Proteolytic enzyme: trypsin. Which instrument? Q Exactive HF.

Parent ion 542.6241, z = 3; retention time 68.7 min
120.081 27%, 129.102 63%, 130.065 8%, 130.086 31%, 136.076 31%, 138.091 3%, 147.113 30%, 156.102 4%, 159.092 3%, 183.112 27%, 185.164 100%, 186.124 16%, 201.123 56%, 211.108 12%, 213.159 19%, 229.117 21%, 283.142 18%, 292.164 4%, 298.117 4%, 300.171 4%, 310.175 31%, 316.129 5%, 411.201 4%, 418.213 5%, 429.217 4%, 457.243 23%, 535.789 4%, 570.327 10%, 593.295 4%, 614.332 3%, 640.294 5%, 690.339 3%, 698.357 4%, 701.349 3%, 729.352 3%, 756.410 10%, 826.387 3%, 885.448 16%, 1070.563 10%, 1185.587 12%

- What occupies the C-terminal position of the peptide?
  Residue: lysine (K).

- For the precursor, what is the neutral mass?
  That works out to 1624.850 Da: (m/z − 1.00728) × 3.

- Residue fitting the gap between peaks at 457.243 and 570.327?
  The gap equals 113.084 and corresponds to leucine or isoleucine (L/I), which has a residue mass of 113.084.

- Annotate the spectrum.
  - y1 +K, 147.113
- y2 +Y, 310.175
- y3 +F, 457.243
- y4 +L, 570.327
- y5 +W, 756.410
- y6 +E, 885.448
- y8 +GK, 1070.563
- y8²⁺, 535.789
- y9 +D, 1185.587
- y9²⁺, 593.295
- b2 +LV, 213.159
- y1-H2O, 129.102
- y1-NH3, 130.086
- y2-H2O, 292.164
- a2, 185.164
- int GK, 186.124
- int VE-CO, 201.123
- int VE-H2O, 211.108
- int VE, 229.117
- int EW-H2O, 298.117
- int WL, 300.171
- int EW, 316.129
- F immonium, 120.081
- Y immonium, 136.076
- W immonium, 159.092

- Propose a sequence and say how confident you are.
  1. LVEVDGKEWLFYK [very high]

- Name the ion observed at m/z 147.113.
  mz=147.113; ion=y1; description=the last residue (K), charge 1+

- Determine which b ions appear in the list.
  b2.

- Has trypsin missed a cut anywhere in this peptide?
  Missed cleavage count: 1; located after K7.

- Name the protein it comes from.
  Propionate CoA-transferase (SAMN04488557_2737, A0A1I7NQ60, Hyphomicrobium facile), residues 155 to 167.